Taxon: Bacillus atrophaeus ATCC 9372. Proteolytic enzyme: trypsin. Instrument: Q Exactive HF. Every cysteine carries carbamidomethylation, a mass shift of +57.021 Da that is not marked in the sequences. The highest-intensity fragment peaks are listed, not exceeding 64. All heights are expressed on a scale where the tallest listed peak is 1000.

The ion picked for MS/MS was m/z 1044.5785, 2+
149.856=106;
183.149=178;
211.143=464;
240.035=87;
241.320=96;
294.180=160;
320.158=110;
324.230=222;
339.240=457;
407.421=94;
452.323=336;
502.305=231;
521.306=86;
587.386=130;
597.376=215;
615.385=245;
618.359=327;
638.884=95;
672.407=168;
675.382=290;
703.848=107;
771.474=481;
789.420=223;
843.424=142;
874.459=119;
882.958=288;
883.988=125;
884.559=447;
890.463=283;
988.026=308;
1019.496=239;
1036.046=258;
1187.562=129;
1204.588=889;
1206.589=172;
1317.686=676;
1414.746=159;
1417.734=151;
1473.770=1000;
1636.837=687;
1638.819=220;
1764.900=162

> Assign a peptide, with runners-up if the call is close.
IPLKYGVIGQETNGPGGLFK, very strong

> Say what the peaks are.
1473.770 (y15), 1204.588 (y12), 1636.837 (y16), 1317.686 (y13), 771.474 (b7), 211.143 (b2), 339.240 (int. PLK), 884.559 (b8), 452.323 (b4), 618.359 (y6), 988.026 (y19^2), 675.382 (y7), 882.958 (y17^2), 890.463 (y9), 1036.046 (precursor-NH3^2), 615.385 (b5), 1019.496 (y10), 789.420 (y8), 324.230 (b3), 597.376 (b5-H2O), 183.149 (a2), 672.407 (b6), 1764.900 (y17), 294.180 (y2), 587.386 (a5), 1187.562 (y12-NH3), 874.459 (y17-NH3^2), 320.158 (int. YGV), 521.306 (y5)

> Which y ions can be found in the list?
y2, y5, y6, y7, y8, y9, y10, y12, y13, y15, y16, y17 and y19.

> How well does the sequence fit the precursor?
That is an error of +0.4 ppm, since the calculated m/z is 1044.5780.

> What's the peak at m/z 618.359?
Ion y6 is the peak at m/z 618.359: the last 6 residues (PGGLFK), charge 1+.

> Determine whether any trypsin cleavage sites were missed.
1 in total, after K4.